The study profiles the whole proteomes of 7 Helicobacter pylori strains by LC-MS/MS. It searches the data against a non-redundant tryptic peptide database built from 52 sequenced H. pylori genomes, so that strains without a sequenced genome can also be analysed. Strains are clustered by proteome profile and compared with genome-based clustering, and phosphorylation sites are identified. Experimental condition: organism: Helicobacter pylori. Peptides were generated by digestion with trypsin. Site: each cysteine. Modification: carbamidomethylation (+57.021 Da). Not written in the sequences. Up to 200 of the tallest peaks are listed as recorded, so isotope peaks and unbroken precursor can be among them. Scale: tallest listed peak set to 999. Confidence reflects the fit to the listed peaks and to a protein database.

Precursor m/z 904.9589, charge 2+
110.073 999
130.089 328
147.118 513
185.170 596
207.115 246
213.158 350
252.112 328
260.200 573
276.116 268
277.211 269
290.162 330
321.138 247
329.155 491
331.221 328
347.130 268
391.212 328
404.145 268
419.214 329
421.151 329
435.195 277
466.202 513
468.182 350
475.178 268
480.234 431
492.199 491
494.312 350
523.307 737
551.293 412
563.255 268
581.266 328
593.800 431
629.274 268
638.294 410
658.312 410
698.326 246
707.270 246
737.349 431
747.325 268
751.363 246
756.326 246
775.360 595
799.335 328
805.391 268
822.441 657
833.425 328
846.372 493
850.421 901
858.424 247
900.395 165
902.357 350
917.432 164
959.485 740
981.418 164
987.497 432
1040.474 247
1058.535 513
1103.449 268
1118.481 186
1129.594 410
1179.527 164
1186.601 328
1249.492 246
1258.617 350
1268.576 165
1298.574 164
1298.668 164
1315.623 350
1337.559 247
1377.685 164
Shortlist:
#1 VLSNHEGLHAQEYAIK (0.99)
PTMs: none | Calculated monoisotopic mass: 1807.9217 Da | Precursor mass error: -10.2 ppm | Backbone bonds with an ion: 10 of 15 | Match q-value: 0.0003 | Precursor neutral mass: 1807.903 Da | Order taken from the database: V1-L2, S3-H5, Y13-A14, I15-K16
Peak labels:
110.07: Imm-H
130.09: y1-NH3
213.16: b2
260.20: y2
466.20: internal-HAQE
468.18: internal-SNHE
551.29: b5
593.80: b11++
658.31: b12++
737.35: b7
775.36: b14++
805.39: y7-NH3
822.44: y7
833.43: b8-NH3
959.49: y8
987.50: b9
1058.54: b10
1129.59: y10
1186.60: b11
1258.62: y11
1315.62: b12
1377.69: y12-H2O